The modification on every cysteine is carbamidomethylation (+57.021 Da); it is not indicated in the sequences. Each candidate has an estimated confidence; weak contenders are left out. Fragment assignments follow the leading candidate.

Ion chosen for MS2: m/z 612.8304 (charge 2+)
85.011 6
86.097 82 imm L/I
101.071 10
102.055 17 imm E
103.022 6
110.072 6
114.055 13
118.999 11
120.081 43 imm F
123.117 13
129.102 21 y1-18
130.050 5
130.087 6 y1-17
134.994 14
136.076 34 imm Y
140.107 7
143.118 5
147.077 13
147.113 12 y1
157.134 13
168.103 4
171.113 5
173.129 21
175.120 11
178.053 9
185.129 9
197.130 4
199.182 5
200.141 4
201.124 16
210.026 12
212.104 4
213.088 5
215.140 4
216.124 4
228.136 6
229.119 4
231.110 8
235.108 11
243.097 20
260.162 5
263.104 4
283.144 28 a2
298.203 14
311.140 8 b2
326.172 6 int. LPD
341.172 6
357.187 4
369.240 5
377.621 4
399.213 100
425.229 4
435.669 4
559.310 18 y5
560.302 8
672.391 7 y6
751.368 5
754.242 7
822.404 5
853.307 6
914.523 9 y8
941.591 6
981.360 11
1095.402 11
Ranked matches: {"FYEILPDISK": "probable"}
Mods: none | Calculated monoisotopic mass: 1223.6438 Da | Intensity explained: 37% | Cleavages seen: 4 of 9 | Protein: Nonsense-mediated mRNA decay protein 2 (NMD2, P38798) | Protein positions: 346-355 | Species: Saccharomyces cerevisiae | Precursor neutral mass: 1223.646 Da

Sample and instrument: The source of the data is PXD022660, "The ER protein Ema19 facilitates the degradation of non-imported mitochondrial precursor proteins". The study covers Chlamydomonas reinhardtii and Saccharomyces cerevisiae. Conditions of this sample: material: cell lysate; medium: full medium with 2% glucose; extract: GFP-Trap co-immunoprecipitation, on-bead tryptic digest. Digestion protease: trypsin. Spectrometer: Q Exactive HF. Charge deconvolution was applied to those fragments whose charge was readable.